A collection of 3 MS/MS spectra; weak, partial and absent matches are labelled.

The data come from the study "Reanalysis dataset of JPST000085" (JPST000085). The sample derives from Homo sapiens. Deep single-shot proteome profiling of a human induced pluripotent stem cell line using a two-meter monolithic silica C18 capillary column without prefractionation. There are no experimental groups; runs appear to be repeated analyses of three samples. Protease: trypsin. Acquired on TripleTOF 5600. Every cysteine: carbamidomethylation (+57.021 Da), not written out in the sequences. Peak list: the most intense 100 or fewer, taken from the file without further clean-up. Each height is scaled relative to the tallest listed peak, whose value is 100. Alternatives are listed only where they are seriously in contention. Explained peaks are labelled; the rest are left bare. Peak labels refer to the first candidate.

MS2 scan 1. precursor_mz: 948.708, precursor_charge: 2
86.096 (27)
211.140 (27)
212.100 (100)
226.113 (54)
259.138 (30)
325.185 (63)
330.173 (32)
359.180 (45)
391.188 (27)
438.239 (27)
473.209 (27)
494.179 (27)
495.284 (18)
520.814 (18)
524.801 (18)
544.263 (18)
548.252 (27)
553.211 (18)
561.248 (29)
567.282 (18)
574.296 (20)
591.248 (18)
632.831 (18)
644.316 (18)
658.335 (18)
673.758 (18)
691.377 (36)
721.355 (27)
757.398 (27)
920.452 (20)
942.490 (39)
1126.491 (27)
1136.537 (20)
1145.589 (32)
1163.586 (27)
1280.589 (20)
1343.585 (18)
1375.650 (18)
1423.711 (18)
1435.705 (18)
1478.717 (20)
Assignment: not identified

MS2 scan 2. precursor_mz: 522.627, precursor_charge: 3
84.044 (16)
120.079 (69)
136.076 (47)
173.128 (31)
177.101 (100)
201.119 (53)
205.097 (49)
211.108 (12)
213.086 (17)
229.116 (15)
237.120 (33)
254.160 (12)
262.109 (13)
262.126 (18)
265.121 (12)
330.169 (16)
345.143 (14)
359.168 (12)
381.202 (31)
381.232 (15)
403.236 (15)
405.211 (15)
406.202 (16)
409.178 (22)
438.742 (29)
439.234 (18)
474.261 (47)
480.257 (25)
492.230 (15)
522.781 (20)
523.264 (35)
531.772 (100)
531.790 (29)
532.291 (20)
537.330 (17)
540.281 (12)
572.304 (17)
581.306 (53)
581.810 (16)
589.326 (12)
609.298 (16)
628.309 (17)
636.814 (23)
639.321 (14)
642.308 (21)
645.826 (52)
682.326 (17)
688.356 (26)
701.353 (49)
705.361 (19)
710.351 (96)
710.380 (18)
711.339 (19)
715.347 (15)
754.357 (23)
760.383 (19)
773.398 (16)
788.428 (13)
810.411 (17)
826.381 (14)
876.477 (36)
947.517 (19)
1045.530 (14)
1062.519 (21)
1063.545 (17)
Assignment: none found

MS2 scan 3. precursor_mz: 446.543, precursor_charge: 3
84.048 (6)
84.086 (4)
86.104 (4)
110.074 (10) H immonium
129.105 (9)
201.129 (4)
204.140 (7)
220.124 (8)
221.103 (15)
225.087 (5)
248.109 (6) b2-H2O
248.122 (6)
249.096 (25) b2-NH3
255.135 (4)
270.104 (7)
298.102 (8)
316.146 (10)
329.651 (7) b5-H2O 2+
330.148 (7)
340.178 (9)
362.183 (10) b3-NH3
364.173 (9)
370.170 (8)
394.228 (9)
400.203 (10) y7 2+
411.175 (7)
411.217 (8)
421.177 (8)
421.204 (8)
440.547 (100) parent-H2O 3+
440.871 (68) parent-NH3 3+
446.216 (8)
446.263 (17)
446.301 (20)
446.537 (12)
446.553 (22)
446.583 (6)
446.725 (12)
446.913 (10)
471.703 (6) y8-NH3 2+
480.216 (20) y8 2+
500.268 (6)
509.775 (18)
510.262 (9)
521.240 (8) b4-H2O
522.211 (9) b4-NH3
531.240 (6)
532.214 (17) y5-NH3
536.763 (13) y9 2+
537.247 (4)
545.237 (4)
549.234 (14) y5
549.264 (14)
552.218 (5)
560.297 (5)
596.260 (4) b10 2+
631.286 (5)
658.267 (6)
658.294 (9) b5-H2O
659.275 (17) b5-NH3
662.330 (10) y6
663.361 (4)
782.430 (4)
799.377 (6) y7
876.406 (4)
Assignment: QHICHIQGCGK (strong, 85%); another sequence or form (very weak, 15%)